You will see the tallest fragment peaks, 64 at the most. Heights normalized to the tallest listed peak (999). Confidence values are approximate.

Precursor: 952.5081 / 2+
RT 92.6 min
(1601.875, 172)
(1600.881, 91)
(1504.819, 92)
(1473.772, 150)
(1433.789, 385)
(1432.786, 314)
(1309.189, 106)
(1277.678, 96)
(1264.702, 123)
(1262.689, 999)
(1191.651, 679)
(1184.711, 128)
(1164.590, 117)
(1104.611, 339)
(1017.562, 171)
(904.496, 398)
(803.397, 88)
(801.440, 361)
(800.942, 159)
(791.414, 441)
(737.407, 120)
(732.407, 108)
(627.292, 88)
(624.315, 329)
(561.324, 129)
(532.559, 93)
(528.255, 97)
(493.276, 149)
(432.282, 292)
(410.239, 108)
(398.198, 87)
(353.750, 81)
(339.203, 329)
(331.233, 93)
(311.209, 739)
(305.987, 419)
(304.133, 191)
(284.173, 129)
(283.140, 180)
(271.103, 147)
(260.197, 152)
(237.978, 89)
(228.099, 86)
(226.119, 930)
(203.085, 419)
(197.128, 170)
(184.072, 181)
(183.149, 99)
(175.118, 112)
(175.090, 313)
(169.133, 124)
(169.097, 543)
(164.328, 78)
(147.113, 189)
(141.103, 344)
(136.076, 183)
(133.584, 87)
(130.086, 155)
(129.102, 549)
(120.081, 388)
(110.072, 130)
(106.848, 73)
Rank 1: MATPAGIASSIITEETAIK (very high, 99%)
Formula: C82H142N20O29S; Matched intensity: 55%; Taxon: Clostridioides difficile; Measured neutral mass: 1903.002 Da
Fragment matches: 1262.689 is y12; 226.119 is internal PAG; 1191.651 is y11; 129.102 is y1-H2O; 791.414 is y7; 203.085 is b2; 904.496 is y8; 1433.789 is y14 iso1; 1104.611 is y10; 339.203 is internal PAGI; 624.315 is b7-H2O; 1432.786 is y14; 175.090 is a2; 432.282 is y4; 304.133 is b3; 147.113 is y1; 1601.875 is y16 iso1; 800.942 is y16++; 130.086 is y1-NH3; 260.197 is y2; 561.324 is y5; 410.239 is internal PAGIA; 331.233 is y3; 1600.881 is y16

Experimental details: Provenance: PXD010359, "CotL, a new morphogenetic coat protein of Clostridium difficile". This sample is of Clostridioides difficile 630 origin. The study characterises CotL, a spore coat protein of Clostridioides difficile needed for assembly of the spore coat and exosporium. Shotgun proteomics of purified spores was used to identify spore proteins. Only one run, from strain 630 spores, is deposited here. Spore protein pellets in 8 M urea/100 mM NH4HCO3, sonicated, reduced (TCEP), alkylated (iodoacetamide), digested with Lys-C then trypsin, C18 desalted; nLC-1000 coupled to Q Exactive HF, DDA. Digestion: trypsin. Tandem mass spectra were obtained on Q Exactive HF by means of HCD fragmentation.